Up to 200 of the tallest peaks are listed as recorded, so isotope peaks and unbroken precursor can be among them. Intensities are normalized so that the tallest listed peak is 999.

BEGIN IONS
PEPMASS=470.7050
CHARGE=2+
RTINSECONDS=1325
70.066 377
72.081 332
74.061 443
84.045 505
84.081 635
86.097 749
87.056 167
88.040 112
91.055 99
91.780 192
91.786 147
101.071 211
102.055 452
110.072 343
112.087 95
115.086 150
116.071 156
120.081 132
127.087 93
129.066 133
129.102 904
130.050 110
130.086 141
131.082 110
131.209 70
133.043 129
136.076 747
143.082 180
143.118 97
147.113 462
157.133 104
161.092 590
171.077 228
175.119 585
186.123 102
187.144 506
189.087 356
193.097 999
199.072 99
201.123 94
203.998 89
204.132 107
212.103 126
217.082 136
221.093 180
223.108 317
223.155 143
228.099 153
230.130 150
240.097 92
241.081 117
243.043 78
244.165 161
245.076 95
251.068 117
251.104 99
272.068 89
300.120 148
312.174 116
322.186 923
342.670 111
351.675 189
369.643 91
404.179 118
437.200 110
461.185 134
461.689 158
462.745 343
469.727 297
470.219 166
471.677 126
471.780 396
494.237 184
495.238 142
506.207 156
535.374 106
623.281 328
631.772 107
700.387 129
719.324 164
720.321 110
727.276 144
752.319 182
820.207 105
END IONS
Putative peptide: TSEEGDFR
Confidence: secure
Monoisotopic mass: 939.3934 Da
Precursor error: +2.2 ppm
Bond coverage: 5 of 7
Protein's organism: Mus musculus
Order not shown by the fragments: T1-S2, G5-D6
Interpreted peaks: a(1) = 74.06, E-H2O immonium = 84.05, D immonium = 88.04, E immonium = 102.06, R-NH3 immonium = 112.09, F immonium = 120.08, a(2) = 161.09, b(2)-H2O = 171.08, y(1) = 175.12, b(2) = 189.09, b(3)-H2O = 300.12, y(2) = 322.19, y(4) = 494.24, y(5) = 623.28, y(6) = 752.32

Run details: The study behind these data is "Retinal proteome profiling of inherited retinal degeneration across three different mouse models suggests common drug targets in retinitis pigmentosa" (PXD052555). Sample origin: Mus musculus. Protease: trypsin. Acquired on Q Exactive with HCD.